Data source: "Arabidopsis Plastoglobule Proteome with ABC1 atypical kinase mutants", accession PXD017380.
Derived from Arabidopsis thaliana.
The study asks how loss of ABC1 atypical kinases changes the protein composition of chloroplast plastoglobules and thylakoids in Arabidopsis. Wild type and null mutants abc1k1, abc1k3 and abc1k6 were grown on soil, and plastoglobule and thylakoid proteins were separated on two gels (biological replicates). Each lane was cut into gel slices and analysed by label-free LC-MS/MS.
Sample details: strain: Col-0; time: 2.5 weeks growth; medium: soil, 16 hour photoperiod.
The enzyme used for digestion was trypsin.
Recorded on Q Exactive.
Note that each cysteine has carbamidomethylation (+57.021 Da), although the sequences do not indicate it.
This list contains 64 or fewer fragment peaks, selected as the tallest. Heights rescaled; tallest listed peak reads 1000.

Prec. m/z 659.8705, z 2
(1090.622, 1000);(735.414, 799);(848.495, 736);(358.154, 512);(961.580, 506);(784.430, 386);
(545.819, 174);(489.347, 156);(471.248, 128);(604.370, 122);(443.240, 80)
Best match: VEELIMDTLKK
How sure: very strong
Other contenders: none close
Modifications: none
Formula: C58H103N13O19S
Precursor mass error: +3.8 ppm
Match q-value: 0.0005
Measured neutral mass: 1317.726 Da
Interpreted peaks: 471.248 (b4), 489.347 (y4), 545.819 (y9^2), 604.370 (y5), 735.414 (y6), 848.495 (y7), 961.580 (y8), 1090.622 (y9)